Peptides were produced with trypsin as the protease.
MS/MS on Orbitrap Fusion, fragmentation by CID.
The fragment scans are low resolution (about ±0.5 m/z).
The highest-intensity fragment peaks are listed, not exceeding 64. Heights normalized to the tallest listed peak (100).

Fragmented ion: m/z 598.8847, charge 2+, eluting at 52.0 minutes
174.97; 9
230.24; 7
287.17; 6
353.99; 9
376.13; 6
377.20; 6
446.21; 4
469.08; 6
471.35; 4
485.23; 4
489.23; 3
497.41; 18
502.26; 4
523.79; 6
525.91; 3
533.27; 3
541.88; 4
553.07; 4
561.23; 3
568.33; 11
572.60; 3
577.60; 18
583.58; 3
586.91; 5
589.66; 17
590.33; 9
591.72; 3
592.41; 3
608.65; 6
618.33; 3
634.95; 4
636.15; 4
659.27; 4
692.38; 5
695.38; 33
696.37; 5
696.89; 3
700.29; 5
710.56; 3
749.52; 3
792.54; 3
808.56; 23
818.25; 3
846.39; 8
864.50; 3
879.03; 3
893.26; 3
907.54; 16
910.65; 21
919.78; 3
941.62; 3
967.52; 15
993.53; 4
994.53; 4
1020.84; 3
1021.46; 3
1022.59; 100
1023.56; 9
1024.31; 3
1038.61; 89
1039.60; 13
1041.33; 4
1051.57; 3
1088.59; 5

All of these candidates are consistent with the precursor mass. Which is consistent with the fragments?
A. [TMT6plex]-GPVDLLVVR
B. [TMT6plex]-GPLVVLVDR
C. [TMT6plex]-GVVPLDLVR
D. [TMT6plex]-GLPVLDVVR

B
The matched b and y ions number 4 for A, 10 for B, 7 for C and 6 for D.

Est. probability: 95%
Annotated peaks:
m/z 1022.59: b8+
m/z 695.38: b5+
m/z 808.56: b6+
m/z 910.65: y8+
m/z 497.41: b3+
m/z 589.66: prec-H2O++
m/z 907.54: b7+
m/z 568.33: a4+
m/z 1023.56: b8+ M+1
m/z 174.97: y1+
m/z 287.17: b1+
m/z 696.37: b5+ M+1
m/z 502.26: y4+
m/z 485.23: y4-NH3+